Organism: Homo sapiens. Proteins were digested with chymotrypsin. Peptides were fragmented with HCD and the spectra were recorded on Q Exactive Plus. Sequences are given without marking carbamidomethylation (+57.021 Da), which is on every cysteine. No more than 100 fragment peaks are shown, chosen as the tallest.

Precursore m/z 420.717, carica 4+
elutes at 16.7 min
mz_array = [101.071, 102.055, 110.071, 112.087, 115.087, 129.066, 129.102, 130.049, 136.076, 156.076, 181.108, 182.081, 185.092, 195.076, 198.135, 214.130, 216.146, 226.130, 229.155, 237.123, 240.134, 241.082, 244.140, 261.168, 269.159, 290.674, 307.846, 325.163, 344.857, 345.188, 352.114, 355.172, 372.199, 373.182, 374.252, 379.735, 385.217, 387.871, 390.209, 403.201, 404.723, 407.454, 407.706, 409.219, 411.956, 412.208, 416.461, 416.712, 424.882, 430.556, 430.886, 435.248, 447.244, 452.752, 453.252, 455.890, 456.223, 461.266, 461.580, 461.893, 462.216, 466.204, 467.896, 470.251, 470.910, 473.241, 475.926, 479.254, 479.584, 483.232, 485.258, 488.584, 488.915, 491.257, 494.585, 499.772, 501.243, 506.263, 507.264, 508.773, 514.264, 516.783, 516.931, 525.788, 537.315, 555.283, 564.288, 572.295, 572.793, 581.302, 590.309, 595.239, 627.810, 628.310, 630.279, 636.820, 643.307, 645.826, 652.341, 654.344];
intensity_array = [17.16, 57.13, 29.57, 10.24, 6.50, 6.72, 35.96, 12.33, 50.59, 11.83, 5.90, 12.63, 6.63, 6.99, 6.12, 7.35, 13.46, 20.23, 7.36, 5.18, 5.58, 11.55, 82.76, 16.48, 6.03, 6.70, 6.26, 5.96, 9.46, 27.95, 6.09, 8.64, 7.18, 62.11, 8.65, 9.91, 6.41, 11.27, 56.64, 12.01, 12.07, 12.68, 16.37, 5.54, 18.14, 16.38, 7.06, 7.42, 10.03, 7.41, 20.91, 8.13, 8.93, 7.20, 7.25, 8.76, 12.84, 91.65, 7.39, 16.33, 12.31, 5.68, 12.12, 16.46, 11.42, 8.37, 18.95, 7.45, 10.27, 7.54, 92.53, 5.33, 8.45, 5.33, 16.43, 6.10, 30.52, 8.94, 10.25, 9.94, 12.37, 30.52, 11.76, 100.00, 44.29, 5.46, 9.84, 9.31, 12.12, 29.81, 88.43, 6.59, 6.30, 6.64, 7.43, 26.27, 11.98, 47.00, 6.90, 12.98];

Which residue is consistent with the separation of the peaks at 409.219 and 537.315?
A difference of 128.096 is observed; it matches lysine (K), residue mass 128.095.

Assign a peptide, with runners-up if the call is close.
RSEQEELRDKRAY, probability 0.99

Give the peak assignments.
| m/z | ion |
|---|---|
| 182.081 | y1 |
| 409.219 | y3 |
| 537.315 | y4 |
| 269.159 | y4++ |
| 652.341 | y5 |
| 404.723 | y6++ |
| 461.266 | y7++ |
| 307.846 | y7+++ |
| 525.788 | y8++ |
| 590.309 | y9++ |
| 654.344 | y10++ |
| 244.140 | b2 |
| 373.182 | b3 |
| 501.243 | b4 |
| 630.279 | b5 |
| 452.752 | y7-NH3++ |
| 516.783 | y8-H2O++ |
| 581.302 | y9-H2O++ |
| 645.826 | y10-NH3++ |
| 226.130 | b2-H2O |
| 355.172 | b3-H2O |
| 483.232 | b4-H2O |
| 627.810 | b10-NH3++ |
| 216.146 | a2 |
| 345.188 | a3 |
| 416.461 | precursor-NH3++++ |
| 385.217 | LRD internal |
| 514.264 | ELRD internal |
| 101.071 | Q immonium |
| 102.055 | E immonium |
| 112.087 | R-NH3 immonium |
| 136.076 | Y immonium |
| 416.712 | precursor-NH3++++ 13C |
| 453.252 | y7-NH3++ 13C |
| 628.310 | b10-NH3++ 13C |

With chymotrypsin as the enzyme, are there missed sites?
Yes; the enzyme missed 1, after L7.

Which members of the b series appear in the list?
b2, b3, b4 and b5.

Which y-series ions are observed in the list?
y1, y3, y4, y5, y6, y7, y8, y9 and y10.

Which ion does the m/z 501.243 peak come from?
m/z 501.243, ion b4, the first 4 residues (RSEQ), charge 1+.